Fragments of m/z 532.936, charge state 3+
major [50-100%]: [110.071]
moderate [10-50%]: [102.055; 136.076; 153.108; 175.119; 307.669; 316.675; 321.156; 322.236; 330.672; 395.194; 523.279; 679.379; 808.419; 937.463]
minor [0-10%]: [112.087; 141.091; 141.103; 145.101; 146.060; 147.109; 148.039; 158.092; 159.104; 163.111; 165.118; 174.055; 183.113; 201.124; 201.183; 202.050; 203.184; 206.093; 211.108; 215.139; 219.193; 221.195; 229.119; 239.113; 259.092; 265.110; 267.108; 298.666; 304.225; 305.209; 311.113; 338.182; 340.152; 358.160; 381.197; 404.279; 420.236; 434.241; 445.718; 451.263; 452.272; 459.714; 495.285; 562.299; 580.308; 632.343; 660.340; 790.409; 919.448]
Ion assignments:
| m/z | ion |
|---|---|
| 175.12 | y1 |
| 338.18 | y2 |
| 451.26 | y3 |
| 580.31 | y4 |
| 679.38 | y5 |
| 808.42 | y6 |
| 937.46 | y7 |
| 523.28 | b1 |
| 660.34 | b2 |
| 330.67 | b2^2 |
| 395.19 | b3^2 |
| 459.71 | b4^2 |
| 158.09 | y1-17 |
| 321.16 | y2-17 |
| 434.24 | y3-17 |
| 562.30 | y4-18 |
| 790.41 | y6-18 |
| 919.45 | y7-18 |
| 495.29 | a1 |
| 632.34 | a2 |
| 201.12 | internal EV-28 |
| 211.11 | internal EV-18 |
| 229.12 | internal EV |
| 239.11 | internal HE-28 |
| 259.09 | internal EE |
| 267.11 | internal HE |
| 340.15 | internal EEV-18 |
| 358.16 | internal EEV |
| 102.06 | immonium E |
| 110.07 | immonium H |
| 112.09 | immonium R-17 |
| 136.08 | immonium Y |
Possible identities:
1. (itraq8)-W(diox)HEEVEIYR (highly likely)
Formula: C65[13C]7H105N18[15N]O22
Theoretical neutral mass: 1595.7887 Da
Explained intensity: 67%
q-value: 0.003
Precursor neutral mass: 1595.786 Da
Residues whose order the peaks leave open: none

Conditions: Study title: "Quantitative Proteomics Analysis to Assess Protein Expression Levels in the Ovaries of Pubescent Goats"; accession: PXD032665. The sample under study is from Capra hircus. Conditions of this sample: strain: Anhui white goat; material: ovary; itraq mix: prepubertal and pubertal ovaries. Protein digestion was performed with trypsin. Spectra were acquired on Q Exactive HF.